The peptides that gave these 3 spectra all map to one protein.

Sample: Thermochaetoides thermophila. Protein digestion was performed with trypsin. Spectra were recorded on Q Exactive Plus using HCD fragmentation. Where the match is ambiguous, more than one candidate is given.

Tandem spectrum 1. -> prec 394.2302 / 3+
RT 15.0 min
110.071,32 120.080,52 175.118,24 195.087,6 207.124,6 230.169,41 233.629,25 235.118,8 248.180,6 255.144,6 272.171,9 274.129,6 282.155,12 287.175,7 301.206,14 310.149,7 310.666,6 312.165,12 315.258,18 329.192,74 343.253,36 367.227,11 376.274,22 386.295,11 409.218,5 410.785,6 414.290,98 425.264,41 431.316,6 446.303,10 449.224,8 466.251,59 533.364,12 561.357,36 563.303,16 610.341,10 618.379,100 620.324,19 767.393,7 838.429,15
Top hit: [+229.1629]-IAFGPHGPR
Probability correct: 0.99
Annotated peaks:
* 110.071 = immonium H
* 120.080 = immonium F
* 175.118 = y1
* 195.087 = internal-HG
* 207.124 = internal-PH-CO
* 230.169 = tag ion
* 233.629 = y4^2
* 235.118 = internal-PH
* 255.144 = y2-NH3
* 272.171 = y2
* 282.155 = y5^2
* 310.666 = y6^2
* 312.165 = y3-NH3
* 315.258 = a1
* 329.192 = y3
* 343.253 = b1
* 386.295 = a2
* 414.290 = b2
* 449.224 = y4-NH3
* 466.251 = y4
* 533.364 = a3
* 561.357 = b3
* 563.303 = y5
* 618.379 = b4
* 620.324 = y6
* 767.393 = y7
* 838.429 = y8

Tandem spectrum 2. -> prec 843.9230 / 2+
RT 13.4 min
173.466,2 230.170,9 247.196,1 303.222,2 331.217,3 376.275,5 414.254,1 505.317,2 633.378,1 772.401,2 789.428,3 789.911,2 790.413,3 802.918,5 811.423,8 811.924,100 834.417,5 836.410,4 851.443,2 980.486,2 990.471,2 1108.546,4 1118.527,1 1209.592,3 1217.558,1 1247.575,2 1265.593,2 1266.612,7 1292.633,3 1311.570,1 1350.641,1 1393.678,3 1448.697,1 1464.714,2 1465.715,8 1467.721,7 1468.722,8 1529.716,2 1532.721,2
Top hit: [+229.1629]-TM[+15.9949]TQEW[+31.9898]QEK[+229.1629]
Probability correct: 0.90
Annotated peaks:
* 230.170 = tag ion
* 303.222 = a1
* 331.217 = b1
* 376.275 = y1
* 414.254 = b2-CH4SO
* 505.317 = y2
* 633.378 = y3
* 772.401 = b5-CH4SO
* 811.924 = parent-CH4SO^2
* 834.417 = y4-NH3
* 851.443 = y4
* 980.486 = y5
* 990.471 = b6-CH4SO
* 1108.546 = y6
* 1118.527 = b7-CH4SO
* 1209.592 = y7
* 1247.575 = b8-CH4SO
* 1292.633 = y8-CH4SO
* 1311.570 = b8

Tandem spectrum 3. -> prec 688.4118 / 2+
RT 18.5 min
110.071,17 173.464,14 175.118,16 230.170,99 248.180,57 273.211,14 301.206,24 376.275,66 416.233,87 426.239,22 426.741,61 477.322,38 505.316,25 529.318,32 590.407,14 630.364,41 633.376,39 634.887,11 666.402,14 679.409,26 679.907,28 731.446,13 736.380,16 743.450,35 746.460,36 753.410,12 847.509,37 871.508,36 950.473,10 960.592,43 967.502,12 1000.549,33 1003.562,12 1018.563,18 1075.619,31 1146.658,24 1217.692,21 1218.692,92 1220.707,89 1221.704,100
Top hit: [+229.1629]-ADLTLQEK[+229.1629]
Probability correct: 0.99
Annotated peaks:
* 230.170 = tag ion
* 273.211 = a1
* 301.206 = b1
* 376.275 = y1
* 416.233 = b2
* 505.316 = y2
* 529.318 = b3
* 630.364 = b4
* 633.376 = y3
* 679.409 = parent-H2O^2
* 679.907 = parent-H2O^2+i
* 743.450 = b5
* 746.460 = y4
* 847.509 = y5
* 871.508 = b6
* 960.592 = y6
* 1000.549 = b7
* 1075.619 = y7

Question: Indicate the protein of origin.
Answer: Cytochrome c oxidase polypeptide V (CTHT_0001220, G0RZ05, Chaetomium thermophilum).

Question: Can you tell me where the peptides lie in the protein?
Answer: ADLTLQEK (64-71), IAFGPHGPR (77-85), TMTQEWQEK (124-132).

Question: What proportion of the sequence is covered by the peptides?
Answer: That is 26 of 166 residues, so 16%.